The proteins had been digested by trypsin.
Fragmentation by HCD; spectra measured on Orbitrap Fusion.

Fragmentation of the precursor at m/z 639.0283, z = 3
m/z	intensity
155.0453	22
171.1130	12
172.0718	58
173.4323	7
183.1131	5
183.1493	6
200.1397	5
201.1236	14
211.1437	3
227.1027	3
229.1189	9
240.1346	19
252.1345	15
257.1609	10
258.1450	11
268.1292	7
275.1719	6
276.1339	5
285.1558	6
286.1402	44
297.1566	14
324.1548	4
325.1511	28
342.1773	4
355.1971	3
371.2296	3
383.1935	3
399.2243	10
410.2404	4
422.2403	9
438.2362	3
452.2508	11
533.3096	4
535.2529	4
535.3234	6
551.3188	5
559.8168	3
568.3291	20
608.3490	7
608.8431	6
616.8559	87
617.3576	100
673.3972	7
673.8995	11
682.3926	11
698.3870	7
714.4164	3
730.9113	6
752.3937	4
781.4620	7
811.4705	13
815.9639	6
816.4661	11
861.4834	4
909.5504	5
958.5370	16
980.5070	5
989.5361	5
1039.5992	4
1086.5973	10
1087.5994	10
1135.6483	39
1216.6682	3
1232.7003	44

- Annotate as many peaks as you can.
  b2-NH3 155.0453, int(LG) 171.1130, b2 172.0718, int(LP-CO) 183.1493, int(ID-CO) 201.1236, int(LP) 211.1437, int(PE) 227.1027, int(ID) 229.1189, a3 257.1609, y2-NH3 258.1450, b3-NH3 268.1292, y2 275.1719, int(FQ) 276.1339, b3 285.1558, int(GID) 286.1402, int(PPE) 324.1548, b4-NH3 325.1511, b4 342.1773, int(PEK) 355.1971, int(LGID) 399.2243, y3 422.2403, b5-NH3 438.2362, int(PPEK) 452.2508, y4 535.3234, int(PPEKV) 551.3188, y9-NH3^2 559.8168, y9^2 568.3291, y10^2 616.8559, y10^2 13C 617.3576, y11^2 673.3972, y11^2 13C 673.8995, y5 682.3926, int(PPEKVF) 698.3870, int(PEKVFL) 714.4164, y12^2 730.9113, y6 781.4620, y14^2 815.9639, y14^2 13C 816.4661, y7 909.5504, y9 1135.6483, b12-NH3 1216.6682, y10 1232.7003

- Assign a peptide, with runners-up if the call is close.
  1. GNLGIDLPPEKVFLFQK (confidence 99%)

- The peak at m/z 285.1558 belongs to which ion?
  The ion b3 gives the peak at m/z 285.1558; it corresponds to the first 3 residues (GNL), charge 1+.

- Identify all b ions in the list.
  b2, b3 and b4.